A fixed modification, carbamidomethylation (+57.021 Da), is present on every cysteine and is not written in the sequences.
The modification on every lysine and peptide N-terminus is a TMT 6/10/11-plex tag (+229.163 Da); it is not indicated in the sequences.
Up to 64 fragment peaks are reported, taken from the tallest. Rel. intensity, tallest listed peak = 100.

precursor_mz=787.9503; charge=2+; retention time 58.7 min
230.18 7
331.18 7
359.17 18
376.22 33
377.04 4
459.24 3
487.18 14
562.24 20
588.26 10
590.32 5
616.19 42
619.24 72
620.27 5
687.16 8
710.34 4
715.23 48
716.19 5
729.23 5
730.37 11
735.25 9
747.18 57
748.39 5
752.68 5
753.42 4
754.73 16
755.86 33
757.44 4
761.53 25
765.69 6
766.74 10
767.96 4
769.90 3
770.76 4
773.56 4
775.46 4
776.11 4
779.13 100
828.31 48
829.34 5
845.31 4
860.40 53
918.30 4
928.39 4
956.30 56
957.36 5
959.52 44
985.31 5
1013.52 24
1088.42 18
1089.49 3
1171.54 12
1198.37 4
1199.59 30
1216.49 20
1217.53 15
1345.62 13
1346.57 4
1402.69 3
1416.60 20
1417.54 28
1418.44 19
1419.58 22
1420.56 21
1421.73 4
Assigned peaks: 376.22 -> y1, 562.24 -> y2, 619.24 -> y3, 747.18 -> y4, 860.40 -> y5, 959.52 -> y6, 1088.42 -> y7, 1216.49 -> y8, 359.17 -> b1, 487.18 -> b2, 616.19 -> b3, 715.23 -> b4, 828.31 -> b5, 956.30 -> b6, 1013.52 -> b7, 1199.59 -> b8, 729.23 -> y4-H2O, 730.37 -> y4-NH3, 331.18 -> a1, 459.24 -> a2, 588.26 -> a3, 928.39 -> a6, 1171.54 -> a8, 779.13 -> p-H2O²⁺, 377.04 -> y1 iso1, 620.27 -> y3 iso1, 716.19 -> b4 iso1, 829.34 -> b5 iso1, 957.36 -> b6 iso1, 1089.49 -> y7 iso1, 1217.53 -> y8 iso1
Proposed peptides: {"EQEVLQGWK": 0.99}
PTMs: only the fixed ones
Chemical formula: C66[13C]8H117N15[15N]2O20
Theoretical neutral mass: 1573.8870 Da
Error: -0.6 ppm
Matched intensity: 72%
Protein: Spectrin beta chain (Sptbn4, Q8VIE5)
Position in protein: 1913-1921
Taxon: Mus musculus
Measured neutral mass: 1573.886 Da
Order not fixed by the main ion series: none

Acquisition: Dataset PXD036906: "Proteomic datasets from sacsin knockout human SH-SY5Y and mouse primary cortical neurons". Organism(s): Mus musculus. Digestion enzyme: trypsin. MS2 fragmentation method: CID. The fragment scans are low resolution (about ±0.5 m/z).